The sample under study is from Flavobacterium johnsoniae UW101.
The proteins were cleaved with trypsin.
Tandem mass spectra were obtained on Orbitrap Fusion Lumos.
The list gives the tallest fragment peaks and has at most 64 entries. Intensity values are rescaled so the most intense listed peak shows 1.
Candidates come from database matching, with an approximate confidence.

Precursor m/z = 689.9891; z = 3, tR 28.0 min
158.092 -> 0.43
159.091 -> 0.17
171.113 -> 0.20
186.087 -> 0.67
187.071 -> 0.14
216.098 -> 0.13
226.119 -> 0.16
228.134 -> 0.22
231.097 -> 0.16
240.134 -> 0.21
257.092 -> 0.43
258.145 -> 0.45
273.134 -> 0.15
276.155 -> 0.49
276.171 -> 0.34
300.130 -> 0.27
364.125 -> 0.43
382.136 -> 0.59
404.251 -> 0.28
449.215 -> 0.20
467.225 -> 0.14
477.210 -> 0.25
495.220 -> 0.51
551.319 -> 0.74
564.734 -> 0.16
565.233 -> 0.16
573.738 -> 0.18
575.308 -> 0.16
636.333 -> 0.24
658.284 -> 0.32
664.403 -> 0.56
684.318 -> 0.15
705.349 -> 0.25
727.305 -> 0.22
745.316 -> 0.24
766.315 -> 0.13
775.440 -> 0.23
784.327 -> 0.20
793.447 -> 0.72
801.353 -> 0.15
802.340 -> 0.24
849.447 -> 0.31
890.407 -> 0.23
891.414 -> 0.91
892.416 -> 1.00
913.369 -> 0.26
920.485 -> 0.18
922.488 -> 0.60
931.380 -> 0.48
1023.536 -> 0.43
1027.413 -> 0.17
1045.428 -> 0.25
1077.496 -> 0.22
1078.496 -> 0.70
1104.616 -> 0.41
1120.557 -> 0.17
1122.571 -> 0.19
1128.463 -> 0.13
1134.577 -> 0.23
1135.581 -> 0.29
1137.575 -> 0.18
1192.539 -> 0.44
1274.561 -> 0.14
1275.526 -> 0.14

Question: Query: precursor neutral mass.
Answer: First m/z − 1.00728, then × 3: 2066.945 Da.

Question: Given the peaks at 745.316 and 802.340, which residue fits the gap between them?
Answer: Between the peaks lies a gap of 57.024, matching glycine (G), for which the residue mass is 57.021.

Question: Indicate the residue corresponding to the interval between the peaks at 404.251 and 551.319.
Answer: Taking the difference yields 147.068, in agreement with phenylalanine (F), residue mass 147.068.

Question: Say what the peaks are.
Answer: 276.155 y2 +EK; 404.251 y3 +K; 551.319 y4 +F; 664.403 y5 +I; 793.447 y6 +E; 922.488 y7 +E; 1023.536 y8 +T; 1137.575 y9 +N; 382.136 b3 +EDH; 495.220 b4 +L; 658.284 b5 +Y; 745.316 b6 +S; 802.340 b7 +G; 931.380 b8 +E; 1045.428 b9 +N; 573.738 b10^2 +T; 258.145 y2-18; 775.440 y6-18; 1120.557 y9-17; 364.125 b3-18; 477.210 b4-18; 727.305 b6-18; 784.327 b7-18; 913.369 b8-18; 1027.413 b9-18; 1128.463 b10-18; 564.734 b10-18^2; 467.225 a4; 684.318 precursor-17^3; 187.071 GE internal; 216.098 NT internal; 231.097 TE internal; 276.171 FK internal; 565.233 b10-18^2 M+1

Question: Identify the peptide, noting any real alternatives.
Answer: EDHLYSGENTEEIFKEK
Confidence: 99%

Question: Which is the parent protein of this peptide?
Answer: Histidine ammonia-lyase (Fjoh_1109, A5FKY3), residues 267 to 283.

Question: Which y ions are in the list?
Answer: y2, y3, y4, y5, y6, y7, y8 and y9.